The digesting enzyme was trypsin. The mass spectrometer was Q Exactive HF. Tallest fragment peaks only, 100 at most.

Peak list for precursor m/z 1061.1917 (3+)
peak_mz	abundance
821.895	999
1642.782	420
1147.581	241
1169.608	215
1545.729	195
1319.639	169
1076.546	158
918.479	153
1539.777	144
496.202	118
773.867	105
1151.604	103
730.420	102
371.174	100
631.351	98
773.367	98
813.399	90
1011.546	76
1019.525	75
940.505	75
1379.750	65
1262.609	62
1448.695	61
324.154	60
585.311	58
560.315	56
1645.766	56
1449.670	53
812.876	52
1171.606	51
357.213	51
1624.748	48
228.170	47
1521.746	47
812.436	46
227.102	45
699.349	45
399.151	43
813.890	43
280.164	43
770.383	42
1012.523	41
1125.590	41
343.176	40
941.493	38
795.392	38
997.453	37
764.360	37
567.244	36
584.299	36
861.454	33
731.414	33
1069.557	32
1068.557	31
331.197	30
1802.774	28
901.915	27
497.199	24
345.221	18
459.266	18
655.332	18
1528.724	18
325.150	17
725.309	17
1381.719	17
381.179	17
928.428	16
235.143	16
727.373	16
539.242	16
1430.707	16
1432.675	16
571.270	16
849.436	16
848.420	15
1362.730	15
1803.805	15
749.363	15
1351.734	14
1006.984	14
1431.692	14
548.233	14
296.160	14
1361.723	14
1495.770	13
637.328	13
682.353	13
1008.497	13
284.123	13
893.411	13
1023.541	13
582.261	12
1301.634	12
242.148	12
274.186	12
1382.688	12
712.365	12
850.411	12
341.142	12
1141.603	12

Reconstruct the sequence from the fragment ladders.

The precursor, m/z 1061.1917 with charge state 3+, has neutral mass 3180.553 Da.

Take water plus a proton (19.018) as the start and read the y series from the C-terminus:
y2 274.186: +255.168 = a gap consistent with R + V
y3 345.221: +71.035 = A
y4 459.266: +114.045 = N
y5 560.315: +101.049 = T
y6 631.351: +71.036 = A
y7 730.420: +99.069 = V
y8 861.454: +131.034 = M
y9 918.479: +57.025 = G
y10 1019.525: +101.046 = T
y11 1076.546: +57.021 = G
y12 1147.581: +71.035 = A
y13 1262.609: +115.028 = D
y14 1319.639: +57.030 = G
y15 1448.695: +129.056 = E
y16 1545.729: +97.034 = P
y17 1642.782: +97.053 = P
From the last y ion to the whole peptide (MH+): 1538.78 = unidentified residues

We read the b series from the N-terminus, starting from a proton (1.007):
b? 357.213: +356.206 = unidentified residues
b? 812.436: +455.223 = unidentified residues
b? 940.505: +128.069 = Q
b? 1011.546: +71.041 = A
b? 1068.557: +57.011 = G
b? 1169.608: +101.051 = T
b? 1379.750: +210.142 = a gap consistent with L/I + P
b? 1539.777: +160.027 = C(+57.02)

Result: (356.206 Da)(455.223 Da)QAGT(210.142 Da)C[+57.0215]PPEGDAGTGMVATNA(255.168 Da), incomplete where a mass is shown.

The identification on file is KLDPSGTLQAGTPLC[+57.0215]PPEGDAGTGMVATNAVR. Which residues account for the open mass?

The gap of 356.206 is KLD, calculated 356.206.
The gap of 455.223 is PSGTL, calculated 455.238.
The gap of 210.142 is PL, calculated 210.137.
The gap of 255.168 is VR, calculated 255.170.
The peptide's calculated mass is 3180.554 Da.

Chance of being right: 0.99
Annotation: internal PE (227.10); internal LQ (242.15); y2 (274.19); internal PEG (284.12); internal PPE (324.15); y3 (345.22); b3 (357.21); internal PLC[+57.0215] (371.17); internal PEGD (399.15); y4 (459.27); internal PPEGD (496.20); y5 (560.32); internal PSGTLQ (584.30); b12²⁺ (585.31); y6 (631.35); y7 (730.42); y16-H2O²⁺ (764.36); b15²⁺ (770.38); y16²⁺ (773.37); y16²⁺ M+1 (773.87); b8 (812.44); y17-H2O²⁺ (812.88); y17²⁺ (821.90); y8 (861.45); y18²⁺ (901.92); y9 (918.48); b9 (940.51); y20²⁺ (1006.98); b10 (1011.55); y10 (1019.53); b11 (1068.56); b11 M+1 (1069.56); y11 (1076.55); y12 (1147.58); b12-H2O (1151.60); b12 (1169.61); y13 (1262.61); y14-H2O (1301.63); y14 (1319.64); b14-H2O (1361.72); b14-NH3 (1362.73); b14 (1379.75); y15 (1448.70); b15-H2O (1521.75); y16-NH3 (1528.72); b15 (1539.78); y16 (1545.73); y17-H2O (1624.75); y17 (1642.78)